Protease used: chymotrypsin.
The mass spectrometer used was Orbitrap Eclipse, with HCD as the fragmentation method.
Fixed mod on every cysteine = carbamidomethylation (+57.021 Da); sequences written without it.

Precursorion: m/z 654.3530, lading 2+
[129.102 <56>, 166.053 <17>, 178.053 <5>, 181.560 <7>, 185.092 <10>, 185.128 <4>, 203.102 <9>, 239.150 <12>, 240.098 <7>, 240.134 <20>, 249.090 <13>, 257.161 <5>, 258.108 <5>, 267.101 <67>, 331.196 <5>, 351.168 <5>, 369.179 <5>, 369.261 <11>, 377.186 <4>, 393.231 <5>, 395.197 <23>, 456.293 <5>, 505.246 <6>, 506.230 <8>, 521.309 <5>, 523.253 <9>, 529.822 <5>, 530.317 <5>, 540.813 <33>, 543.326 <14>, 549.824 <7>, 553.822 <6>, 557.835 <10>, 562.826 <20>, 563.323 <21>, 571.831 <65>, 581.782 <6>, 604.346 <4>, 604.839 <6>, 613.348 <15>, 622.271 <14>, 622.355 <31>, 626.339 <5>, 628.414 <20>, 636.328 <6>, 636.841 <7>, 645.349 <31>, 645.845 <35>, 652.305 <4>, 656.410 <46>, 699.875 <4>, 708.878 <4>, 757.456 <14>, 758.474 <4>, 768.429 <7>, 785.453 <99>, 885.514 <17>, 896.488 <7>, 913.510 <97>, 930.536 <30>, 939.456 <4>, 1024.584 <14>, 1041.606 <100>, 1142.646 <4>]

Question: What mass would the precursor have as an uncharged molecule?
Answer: The neutral mass is 1306.691 Da, from (m/z − 1.00728) × 2.

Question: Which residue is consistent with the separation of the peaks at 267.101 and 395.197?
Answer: gap=128.096; residue=lysine (K); residue mass=128.095

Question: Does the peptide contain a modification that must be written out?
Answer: Yes, it is modified: oxidation on M11.

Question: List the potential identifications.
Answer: RVISSIEQKTM(ox) (high)

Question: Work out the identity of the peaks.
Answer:
- 166.053: y1
- 203.102: y2-CH4SO
- 239.150: b2-NH3
- 240.098: int(EQ-H2O)
- 249.090: y2-H2O
- 257.161: int(QK)
- 258.108: int(EQ)
- 267.101: y2
- 331.196: y3-CH4SO
- 369.261: b3
- 377.186: y3-H2O
- 393.231: b7^2+
- 395.197: y3
- 456.293: b4
- 505.246: y4-H2O
- 506.230: y4-NH3
- 521.309: b9^2+
- 523.253: y4
- 543.326: b5
- 562.826: b10-H2O^2+
- 563.323: b10-NH3^2+
- 571.831: b10^2+
- 622.355: p-CH4SO^2+
- 628.414: a6
- 645.349: p-H2O^2+
- 645.845: p-NH3^2+
- 656.410: b6
- 757.456: a7
- 768.429: b7-NH3
- 785.453: b7
- 885.514: a8
- 896.488: b8-NH3
- 913.510: b8
- 939.456: y8
- 1024.584: b9-NH3
- 1041.606: b9
- 1142.646: b10